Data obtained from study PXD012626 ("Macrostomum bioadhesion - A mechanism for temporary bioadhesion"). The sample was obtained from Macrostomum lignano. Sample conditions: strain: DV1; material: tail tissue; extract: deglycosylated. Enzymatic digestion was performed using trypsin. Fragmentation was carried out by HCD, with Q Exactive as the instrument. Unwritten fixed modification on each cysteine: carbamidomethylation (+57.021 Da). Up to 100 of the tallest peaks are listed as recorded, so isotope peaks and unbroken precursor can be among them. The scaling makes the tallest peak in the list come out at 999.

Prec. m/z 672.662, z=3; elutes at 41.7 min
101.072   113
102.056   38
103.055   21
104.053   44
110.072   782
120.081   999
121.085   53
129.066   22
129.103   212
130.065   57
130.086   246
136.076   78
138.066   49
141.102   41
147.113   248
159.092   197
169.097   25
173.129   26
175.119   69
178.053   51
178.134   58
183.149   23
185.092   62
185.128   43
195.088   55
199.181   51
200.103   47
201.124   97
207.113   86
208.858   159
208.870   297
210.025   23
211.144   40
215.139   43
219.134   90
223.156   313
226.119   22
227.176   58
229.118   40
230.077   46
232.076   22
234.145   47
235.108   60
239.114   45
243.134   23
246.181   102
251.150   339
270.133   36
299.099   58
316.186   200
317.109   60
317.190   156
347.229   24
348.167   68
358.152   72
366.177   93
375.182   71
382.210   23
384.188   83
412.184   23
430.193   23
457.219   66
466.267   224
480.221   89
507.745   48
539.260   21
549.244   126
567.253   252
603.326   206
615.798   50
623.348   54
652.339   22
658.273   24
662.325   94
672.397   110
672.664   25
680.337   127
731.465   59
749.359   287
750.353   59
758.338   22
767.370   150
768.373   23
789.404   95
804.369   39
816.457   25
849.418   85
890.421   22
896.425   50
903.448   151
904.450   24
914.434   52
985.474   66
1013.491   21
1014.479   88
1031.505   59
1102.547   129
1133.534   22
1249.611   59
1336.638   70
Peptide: HLDNSLSFAQNWHGYVK, 99%
Modified residues: none; Molecular formula: C92H130N26O26; Calculated monoisotopic mass: 2014.9650 Da; Order taken from the database: H1-L2
Peaks accounted for: 101.072 imm Q; 110.072 imm H; 120.081 imm F; 121.085 imm F isotope; 129.103 y1-H2O; 130.086 y1-NH3; 136.076 imm Y; 147.113 y1; 159.092 imm W; 173.129 internal SL-CO; 195.088 internal HG; 200.103 internal AQ; 201.124 internal SL; 207.113 internal SF-CO; 223.156 a2; 229.118 internal LD; 230.077 internal DN; 235.108 internal SF; 246.181 y2; 251.150 b2; 299.099 internal DNS-H2O; 317.109 internal DNS; 348.167 b3-H2O; 358.152 internal HGY; 366.177 b3; 375.182 b7-H2O^2; 384.188 b7^2; 430.193 internal LDNS; 457.219 internal HGYV; 466.267 y4; 480.221 b4; 507.745 y8-NH3^2; 539.260 a5; 549.244 b5-H2O; 567.253 b5; 603.326 y5; 652.339 a6; 662.325 b6-H2O; 672.664 p^3; 680.337 b6; 749.359 b7-H2O; 767.370 b7; 768.373 b7 isotope; 789.404 y6; 804.369 b14^2; 896.425 b8-H2O; 903.448 y7; 904.450 y7 isotope; 914.434 b8; 985.474 b9; 1014.479 y8-NH3; 1031.505 y8; 1102.547 y9; 1249.611 y10; 1336.638 y11